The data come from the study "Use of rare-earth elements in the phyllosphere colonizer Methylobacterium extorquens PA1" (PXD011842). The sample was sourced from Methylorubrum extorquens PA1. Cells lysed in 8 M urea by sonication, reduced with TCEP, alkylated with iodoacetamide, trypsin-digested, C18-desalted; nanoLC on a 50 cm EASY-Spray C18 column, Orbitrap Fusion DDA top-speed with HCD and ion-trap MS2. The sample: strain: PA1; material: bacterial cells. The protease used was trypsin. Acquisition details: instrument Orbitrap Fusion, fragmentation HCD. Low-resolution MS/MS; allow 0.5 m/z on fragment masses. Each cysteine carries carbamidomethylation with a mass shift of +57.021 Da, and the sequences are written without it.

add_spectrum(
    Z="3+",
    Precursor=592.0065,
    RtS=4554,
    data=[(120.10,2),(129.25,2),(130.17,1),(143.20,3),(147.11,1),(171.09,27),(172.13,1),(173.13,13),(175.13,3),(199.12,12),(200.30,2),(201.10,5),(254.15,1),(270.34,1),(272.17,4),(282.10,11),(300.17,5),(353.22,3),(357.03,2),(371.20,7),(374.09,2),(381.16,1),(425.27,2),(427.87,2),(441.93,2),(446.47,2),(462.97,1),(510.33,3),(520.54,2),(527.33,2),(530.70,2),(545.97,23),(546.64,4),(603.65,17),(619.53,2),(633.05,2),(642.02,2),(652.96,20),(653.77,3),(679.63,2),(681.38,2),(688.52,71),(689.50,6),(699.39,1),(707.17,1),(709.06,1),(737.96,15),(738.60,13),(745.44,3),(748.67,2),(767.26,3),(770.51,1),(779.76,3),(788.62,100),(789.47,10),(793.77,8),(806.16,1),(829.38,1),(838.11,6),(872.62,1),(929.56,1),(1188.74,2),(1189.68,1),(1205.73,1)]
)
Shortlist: {"VVTVAVDAMTFIRPVR": "high"}
Calculated mass: 1772.9971 Da
Matched intensity: 72%
Bond coverage: 9 of 15
Order taken from the database: A8-R13, P14-V15
Peak annotations: 171.09 [a2] | 175.13 [y1] | 199.12 [b2] | 272.17 [a3] | 282.10 [b3-H2O] | 300.17 [b3] | 353.22 [y3-H2O] | 371.20 [y3] | 545.97 [y9(2+)] | 603.65 [y10(2+)] | 652.96 [y11(2+)] | 688.52 [y12(2+)] | 737.96 [y13(2+)] | 788.62 [y14(2+)] | 838.11 [y15(2+)] | 1188.74 [y10-NH3] | 1189.68 [y10-NH3+i]